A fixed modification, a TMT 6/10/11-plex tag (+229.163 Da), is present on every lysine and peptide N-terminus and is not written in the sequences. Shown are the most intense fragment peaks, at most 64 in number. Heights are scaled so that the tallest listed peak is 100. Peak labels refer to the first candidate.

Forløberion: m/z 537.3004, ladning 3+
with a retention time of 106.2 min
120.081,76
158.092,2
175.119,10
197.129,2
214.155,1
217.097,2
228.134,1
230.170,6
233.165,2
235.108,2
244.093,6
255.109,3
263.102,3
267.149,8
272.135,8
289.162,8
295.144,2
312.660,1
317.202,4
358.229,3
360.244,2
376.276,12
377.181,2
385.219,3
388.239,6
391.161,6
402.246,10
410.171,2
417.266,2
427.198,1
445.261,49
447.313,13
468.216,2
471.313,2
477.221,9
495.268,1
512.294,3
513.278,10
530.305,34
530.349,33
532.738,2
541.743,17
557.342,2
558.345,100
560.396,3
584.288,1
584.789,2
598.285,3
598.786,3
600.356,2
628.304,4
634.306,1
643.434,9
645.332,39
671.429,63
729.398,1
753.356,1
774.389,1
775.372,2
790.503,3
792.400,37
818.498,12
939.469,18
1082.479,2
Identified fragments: 175.119 = y1 | 289.162 = y2 | 402.246 = y3 | 530.305 = y4 | 645.332 = y5 | 792.400 = y6 | 939.469 = y7 | 317.202 = b1 | 388.239 = b2 | 445.261 = b3 | 558.345 = b4 | 671.429 = b5 | 818.498 = b6 | 158.092 = y1-NH3 | 272.135 = y2-NH3 | 385.219 = y3-NH3 | 512.294 = y4-H2O | 513.278 = y4-NH3 | 628.304 = y5-NH3 | 774.389 = y6-H2O | 775.372 = y6-NH3 | 360.244 = a2 | 417.266 = a3 | 530.349 = a4 | 643.434 = a5 | 790.503 = a6 | 228.134 = internal IN | 235.108 = internal FD-CO | 244.093 = internal DQ | 263.102 = internal FD | 267.149 = internal FF-CO | 295.144 = internal FF | 391.161 = internal FDQ | 410.171 = internal FFD | 120.081 = F immonium | 230.170 = intact tag
Putative peptide: SAGLLFFDQINR
Confidence: secure, 99%
Mods: only the fixed ones
Molecular formula: C71[13C]4H117N18[15N]O20
Share of listed intensity explained: 86%
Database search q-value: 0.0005
From protein: Endonuclease (EndoG, Q7JXB9)
Location: 288-299
Species: Drosophila melanogaster
Measured neutral mass: 1608.879 Da
Order not shown by the fragments: none

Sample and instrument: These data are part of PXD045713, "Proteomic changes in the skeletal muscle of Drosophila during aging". organism=Drosophila melanogaster. Conditions of this sample: run type: fraction series; strain: w1118; material: thorax (skeletal muscle), male; mixed conditions: age 1 week and 8 weeks; fraction: 10. Protease: trypsin. For these measurements the instrument was Orbitrap Fusion and fragmentation was done by HCD.